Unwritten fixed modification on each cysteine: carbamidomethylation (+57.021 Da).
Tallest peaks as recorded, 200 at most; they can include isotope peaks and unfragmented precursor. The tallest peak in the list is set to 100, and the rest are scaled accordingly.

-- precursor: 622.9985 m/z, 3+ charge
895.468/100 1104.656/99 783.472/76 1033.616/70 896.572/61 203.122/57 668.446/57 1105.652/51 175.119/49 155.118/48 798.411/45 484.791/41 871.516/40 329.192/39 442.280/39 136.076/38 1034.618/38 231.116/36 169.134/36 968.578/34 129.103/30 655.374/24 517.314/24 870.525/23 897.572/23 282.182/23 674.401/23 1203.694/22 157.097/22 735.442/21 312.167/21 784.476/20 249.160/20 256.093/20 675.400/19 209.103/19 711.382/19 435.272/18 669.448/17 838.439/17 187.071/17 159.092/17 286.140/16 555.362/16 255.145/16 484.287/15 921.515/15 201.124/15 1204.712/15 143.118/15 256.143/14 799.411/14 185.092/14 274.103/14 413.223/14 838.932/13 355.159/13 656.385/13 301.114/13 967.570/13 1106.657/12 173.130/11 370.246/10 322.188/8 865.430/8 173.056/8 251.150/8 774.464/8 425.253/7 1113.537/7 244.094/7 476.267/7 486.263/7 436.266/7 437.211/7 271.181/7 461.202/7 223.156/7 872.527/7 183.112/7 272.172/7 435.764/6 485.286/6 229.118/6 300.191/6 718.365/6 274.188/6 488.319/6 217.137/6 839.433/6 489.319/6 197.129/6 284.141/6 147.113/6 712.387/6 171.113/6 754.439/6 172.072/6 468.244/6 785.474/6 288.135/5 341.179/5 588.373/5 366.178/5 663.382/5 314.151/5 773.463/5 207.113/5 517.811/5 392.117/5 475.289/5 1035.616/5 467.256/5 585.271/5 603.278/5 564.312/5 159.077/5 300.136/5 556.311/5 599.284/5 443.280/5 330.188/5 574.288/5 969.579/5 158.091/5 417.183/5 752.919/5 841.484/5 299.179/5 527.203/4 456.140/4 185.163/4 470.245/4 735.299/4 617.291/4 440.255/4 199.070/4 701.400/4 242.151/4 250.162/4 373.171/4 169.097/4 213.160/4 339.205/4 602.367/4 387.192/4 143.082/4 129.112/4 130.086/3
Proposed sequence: DGIKAAVVSMPSFELFR (high, 99%)
Cleavages seen: 13 of 16
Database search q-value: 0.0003
Observed mass: 1865.974 Da
Fragment annotation: 129.112 R immonium, 158.091 y1-NH3, 173.056 b2, 175.119 y1, 286.140 b3, 322.188 y2, 435.272 y3, 467.256 b5-H2O, 468.244 b5-NH3, 556.311 b6, 564.312 y4, 655.374 b7, 711.382 y5, 712.387 y5 isotope, 718.365 y13-H2O(2+), 754.439 b8, 798.411 y6, 799.411 y6 isotope, 841.484 b9, 895.468 y7, 1113.537 y9

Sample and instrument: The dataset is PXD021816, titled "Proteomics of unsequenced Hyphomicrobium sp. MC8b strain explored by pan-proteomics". Species sampled: Hyphomicrobium sp. MC8b. Proteins were proteolysed with trypsin. Mass spectrometer used: Q Exactive HF.